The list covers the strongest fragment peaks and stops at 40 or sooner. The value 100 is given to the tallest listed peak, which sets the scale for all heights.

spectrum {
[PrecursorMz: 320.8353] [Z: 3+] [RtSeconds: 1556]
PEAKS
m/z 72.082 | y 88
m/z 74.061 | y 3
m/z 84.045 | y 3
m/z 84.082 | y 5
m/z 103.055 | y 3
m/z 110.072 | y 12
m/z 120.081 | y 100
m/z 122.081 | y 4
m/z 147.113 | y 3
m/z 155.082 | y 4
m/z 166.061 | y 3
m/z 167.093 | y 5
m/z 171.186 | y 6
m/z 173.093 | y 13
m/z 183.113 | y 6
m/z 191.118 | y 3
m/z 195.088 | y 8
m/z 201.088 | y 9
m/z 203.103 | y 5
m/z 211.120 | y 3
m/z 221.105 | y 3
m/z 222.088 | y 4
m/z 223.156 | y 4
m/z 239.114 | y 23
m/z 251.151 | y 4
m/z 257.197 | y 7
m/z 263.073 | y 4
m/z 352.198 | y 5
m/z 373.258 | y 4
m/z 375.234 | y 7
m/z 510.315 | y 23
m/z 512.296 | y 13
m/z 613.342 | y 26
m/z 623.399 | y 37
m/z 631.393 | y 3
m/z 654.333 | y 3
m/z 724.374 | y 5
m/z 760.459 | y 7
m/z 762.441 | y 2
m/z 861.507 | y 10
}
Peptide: FAETHRTV
Chance of being right: 90%
Lower-ranked matches: nothing close
Modifications: none; Calculated monoisotopic mass: 959.4825 Da; Precursor mass error: +1.7 ppm; Species: Homo sapiens
Fragment assignments: 72.082 imm(V); 74.061 imm(T); 84.045 imm(E-H2O); 110.072 imm(H); 120.081 imm(F); 173.093 int. AE-CO; 191.118 a2; 201.088 int. AE; 211.120 int. TH-CO; 221.105 int. TH-H2O; 239.114 int. TH; 375.234 y3; 512.296 y4; 613.342 y5; 724.374 y6-H2O

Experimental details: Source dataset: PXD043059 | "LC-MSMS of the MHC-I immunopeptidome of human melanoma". The biological material was derived from Homo sapiens. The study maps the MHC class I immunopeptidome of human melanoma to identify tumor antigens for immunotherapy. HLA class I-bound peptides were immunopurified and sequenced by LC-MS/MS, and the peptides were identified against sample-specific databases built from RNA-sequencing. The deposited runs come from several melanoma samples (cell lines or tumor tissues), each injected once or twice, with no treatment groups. Sample details: extract: MHC class I immunoprecipitated peptides. Undigested sample; no protease applied. The peptides were measured on orbitrap.